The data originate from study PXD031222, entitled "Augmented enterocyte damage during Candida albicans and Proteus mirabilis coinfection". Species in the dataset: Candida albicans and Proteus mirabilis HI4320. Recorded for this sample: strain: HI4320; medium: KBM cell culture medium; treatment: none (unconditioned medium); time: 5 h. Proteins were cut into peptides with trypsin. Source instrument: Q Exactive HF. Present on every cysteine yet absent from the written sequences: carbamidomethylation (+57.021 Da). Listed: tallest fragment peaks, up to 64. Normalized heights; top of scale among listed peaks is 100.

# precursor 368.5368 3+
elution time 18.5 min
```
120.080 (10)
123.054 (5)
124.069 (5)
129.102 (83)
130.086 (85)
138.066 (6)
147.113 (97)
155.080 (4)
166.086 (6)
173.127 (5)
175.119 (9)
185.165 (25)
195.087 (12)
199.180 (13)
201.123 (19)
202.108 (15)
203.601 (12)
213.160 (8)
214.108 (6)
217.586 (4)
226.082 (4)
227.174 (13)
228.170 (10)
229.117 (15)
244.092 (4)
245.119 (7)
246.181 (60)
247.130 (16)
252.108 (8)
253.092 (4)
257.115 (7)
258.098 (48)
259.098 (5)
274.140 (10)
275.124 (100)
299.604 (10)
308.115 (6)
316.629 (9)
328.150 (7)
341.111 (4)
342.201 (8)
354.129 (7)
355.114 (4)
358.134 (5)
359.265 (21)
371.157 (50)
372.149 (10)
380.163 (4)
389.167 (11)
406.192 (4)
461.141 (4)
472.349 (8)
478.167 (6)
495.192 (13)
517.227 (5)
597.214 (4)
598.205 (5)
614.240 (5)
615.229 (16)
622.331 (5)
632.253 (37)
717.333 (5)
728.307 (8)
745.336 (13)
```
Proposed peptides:
1) HHNQDIIVK: 99%
Monoisotopic mass: 1102.5883 Da; Mass error: +0.2 ppm; Bond coverage: 7 of 8; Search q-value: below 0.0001; Order not shown by the fragments: none
Fragment annotation:
```
120.080 (10) n/a
123.054 (5) n/a
124.069 (5) n/a
129.102 (83) y1-H2O
130.086 (85) y1-NH3
138.066 (6) b2 2+
147.113 (97) y1
155.080 (4) n/a
166.086 (6) n/a
173.127 (5) n/a
175.119 (9) n/a
185.165 (25) internal IV-CO
195.087 (12) b3 2+
199.180 (13) internal II-CO
201.123 (19) internal DI-CO
202.108 (15) n/a
203.601 (12) n/a
213.160 (8) internal IV
214.108 (6) n/a
217.586 (4) n/a
226.082 (4) n/a
227.174 (13) internal II
228.170 (10) y2-H2O
229.117 (15) internal DI
244.092 (4) internal QD
245.119 (7) n/a
246.181 (60) y2
247.130 (16) a2
252.108 (8) internal HN
253.092 (4) n/a
257.115 (7) b2-H2O
258.098 (48) n/a
259.098 (5) n/a
274.140 (10) n/a
275.124 (100) b2
299.604 (10) n/a
308.115 (6) b5-NH3 2+
316.629 (9) b5 2+
328.150 (7) n/a
341.111 (4) n/a
342.201 (8) internal DII
354.129 (7) n/a
355.114 (4) n/a
358.134 (5) internal NQD
359.265 (21) y3
371.157 (50) b3-H2O
372.149 (10) n/a
380.163 (4) n/a
389.167 (11) b3
406.192 (4) n/a
461.141 (4) n/a
472.349 (8) y4
478.167 (6) n/a
495.192 (13) internal HNQD
517.227 (5) b4
597.214 (4) n/a
598.205 (5) n/a
614.240 (5) b5-H2O
615.229 (16) b5-NH3
622.331 (5) n/a
632.253 (37) b5
717.333 (5) n/a
728.307 (8) b6-NH3
745.336 (13) b6
```